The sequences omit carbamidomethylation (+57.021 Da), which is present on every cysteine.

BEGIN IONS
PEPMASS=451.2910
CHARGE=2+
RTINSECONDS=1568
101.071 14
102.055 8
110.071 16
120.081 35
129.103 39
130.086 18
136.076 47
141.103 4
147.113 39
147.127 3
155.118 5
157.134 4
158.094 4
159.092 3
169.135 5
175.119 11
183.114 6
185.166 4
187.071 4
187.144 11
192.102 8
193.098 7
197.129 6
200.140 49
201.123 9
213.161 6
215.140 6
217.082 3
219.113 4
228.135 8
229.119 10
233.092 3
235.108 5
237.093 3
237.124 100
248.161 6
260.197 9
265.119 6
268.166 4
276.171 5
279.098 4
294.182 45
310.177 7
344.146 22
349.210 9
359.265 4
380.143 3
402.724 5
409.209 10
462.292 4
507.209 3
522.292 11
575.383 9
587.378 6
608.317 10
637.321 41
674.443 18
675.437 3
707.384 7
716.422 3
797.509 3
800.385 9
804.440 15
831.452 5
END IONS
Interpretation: NIVIITTK - near certain
Formula: C41H76N10O12
Explained intensity: 26%
Cleavages seen: 6 of 7
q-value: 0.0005
Order taken from the database: N1-I2
Fragment ions:
129.103 → y(1)-H2O
130.086 → y(1)-NH3
147.113 → y(1)
200.140 → a(2)
228.135 → b(2)
248.161 → y(2)
310.177 → b(3)-NH3
349.210 → y(3)
462.292 → y(4)
575.383 → y(5)
674.443 → y(6)
Another precursor seems to contribute: TYDLDFK [z=2] - b(2) 265.119, y(2) 294.182, y(3) 409.209, y(4) 522.292, y(5) 637.321, y(6) 800.385

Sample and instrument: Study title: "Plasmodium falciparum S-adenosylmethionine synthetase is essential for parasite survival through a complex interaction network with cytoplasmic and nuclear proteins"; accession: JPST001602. The sample: organism: Plasmodium falciparum; strain: NF54; extract: streptavidin pull-down of biotinylated proteins; method: nanoLC-MS/MS Orbitrap Exploris 480 DDA positive mode. The digestion used trypsin. Method used for fragmentation: HCD.